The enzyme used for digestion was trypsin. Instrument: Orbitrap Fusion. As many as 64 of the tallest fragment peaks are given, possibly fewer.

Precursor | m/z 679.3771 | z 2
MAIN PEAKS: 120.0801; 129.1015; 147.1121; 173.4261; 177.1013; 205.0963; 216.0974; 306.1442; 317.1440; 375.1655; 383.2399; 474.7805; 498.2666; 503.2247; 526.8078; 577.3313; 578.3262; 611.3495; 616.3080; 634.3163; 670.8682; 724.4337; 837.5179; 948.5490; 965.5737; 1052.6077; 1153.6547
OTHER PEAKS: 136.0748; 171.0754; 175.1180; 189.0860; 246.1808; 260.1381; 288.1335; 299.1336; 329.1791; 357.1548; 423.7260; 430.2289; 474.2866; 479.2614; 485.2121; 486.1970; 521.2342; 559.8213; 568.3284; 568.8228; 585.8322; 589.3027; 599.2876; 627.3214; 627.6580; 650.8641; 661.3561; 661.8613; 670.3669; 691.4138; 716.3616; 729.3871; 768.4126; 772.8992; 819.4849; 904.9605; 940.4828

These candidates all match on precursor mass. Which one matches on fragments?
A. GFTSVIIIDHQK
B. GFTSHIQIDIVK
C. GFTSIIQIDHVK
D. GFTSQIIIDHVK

Chosen: D (GFTSQIIIDHVK).

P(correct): 0.99
Identified fragments: 120.0801 F immonium, 129.1015 y1-H2O, 147.1121 y1, 171.0754 internal-TS-H2O, 177.1013 a2, 189.0860 internal-TS, 205.0963 b2, 216.0974 internal-SQ, 246.1808 y2, 288.1335 b3-H2O, 299.1336 internal-TSQ-H2O, 306.1442 b3, 317.1440 internal-TSQ, 329.1791 internal-SQI, 375.1655 b4-H2O, 383.2399 y3, 430.2289 internal-TSQI, 474.2866 y8-H2O++, 474.7805 y8-NH3++, 479.2614 internal-IIDH, 498.2666 y4, 503.2247 b5-H2O, 521.2342 b5, 526.8078 y9++, 568.3284 y10-H2O++, 568.8228 y10-NH3++, 577.3313 y10++, 611.3495 y5, 616.3080 b6-H2O, 634.3163 b6, 650.8641 y11++, 670.3669 precursor-H2O++, 670.8682 precursor-NH3++, 724.4337 y6, 729.3871 b7-H2O, 837.5179 y7, 948.5490 y8-NH3, 965.5737 y8, 1052.6077 y9, 1153.6547 y10